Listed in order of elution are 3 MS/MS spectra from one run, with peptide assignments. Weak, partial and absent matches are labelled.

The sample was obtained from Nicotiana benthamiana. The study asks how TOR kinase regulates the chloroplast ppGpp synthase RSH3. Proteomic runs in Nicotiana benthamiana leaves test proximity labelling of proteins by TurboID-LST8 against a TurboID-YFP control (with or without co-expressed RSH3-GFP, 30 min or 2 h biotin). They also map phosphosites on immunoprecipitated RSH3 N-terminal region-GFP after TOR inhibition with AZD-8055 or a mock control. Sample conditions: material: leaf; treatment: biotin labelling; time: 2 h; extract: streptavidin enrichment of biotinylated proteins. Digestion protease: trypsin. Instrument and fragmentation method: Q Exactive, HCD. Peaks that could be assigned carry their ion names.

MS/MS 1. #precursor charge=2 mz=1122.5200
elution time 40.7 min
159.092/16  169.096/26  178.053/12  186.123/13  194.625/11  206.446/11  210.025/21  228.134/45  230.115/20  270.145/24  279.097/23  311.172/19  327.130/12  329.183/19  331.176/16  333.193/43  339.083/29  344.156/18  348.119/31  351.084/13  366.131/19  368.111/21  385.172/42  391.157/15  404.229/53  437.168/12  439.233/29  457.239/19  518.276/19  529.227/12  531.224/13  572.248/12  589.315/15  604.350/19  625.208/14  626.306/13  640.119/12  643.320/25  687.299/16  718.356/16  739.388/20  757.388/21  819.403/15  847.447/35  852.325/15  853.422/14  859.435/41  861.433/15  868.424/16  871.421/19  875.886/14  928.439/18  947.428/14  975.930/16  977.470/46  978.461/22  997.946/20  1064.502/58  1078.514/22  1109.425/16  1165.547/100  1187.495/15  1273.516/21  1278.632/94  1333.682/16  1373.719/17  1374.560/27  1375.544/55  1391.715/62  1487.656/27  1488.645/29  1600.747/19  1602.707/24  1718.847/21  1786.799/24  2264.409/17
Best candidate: no confident match

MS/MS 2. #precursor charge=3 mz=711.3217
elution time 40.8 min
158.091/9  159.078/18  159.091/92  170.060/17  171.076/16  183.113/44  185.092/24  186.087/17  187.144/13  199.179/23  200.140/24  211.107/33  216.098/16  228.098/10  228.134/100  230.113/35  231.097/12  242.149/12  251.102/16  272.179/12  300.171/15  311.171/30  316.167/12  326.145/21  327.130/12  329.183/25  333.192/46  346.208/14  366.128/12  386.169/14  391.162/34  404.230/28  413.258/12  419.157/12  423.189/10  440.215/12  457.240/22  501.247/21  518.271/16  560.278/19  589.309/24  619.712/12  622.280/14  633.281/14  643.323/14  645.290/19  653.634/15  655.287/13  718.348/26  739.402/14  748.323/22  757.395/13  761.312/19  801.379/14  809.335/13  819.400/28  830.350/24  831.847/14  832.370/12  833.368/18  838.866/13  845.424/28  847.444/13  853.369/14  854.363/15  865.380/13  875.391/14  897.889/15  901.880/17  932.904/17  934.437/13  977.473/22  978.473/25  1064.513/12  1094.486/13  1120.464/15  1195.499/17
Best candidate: none found

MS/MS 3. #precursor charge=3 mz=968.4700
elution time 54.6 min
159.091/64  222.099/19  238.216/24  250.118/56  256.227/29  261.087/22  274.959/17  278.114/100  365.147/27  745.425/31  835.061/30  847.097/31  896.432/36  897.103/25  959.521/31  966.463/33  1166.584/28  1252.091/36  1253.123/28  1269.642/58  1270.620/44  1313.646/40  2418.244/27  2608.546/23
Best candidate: unassigned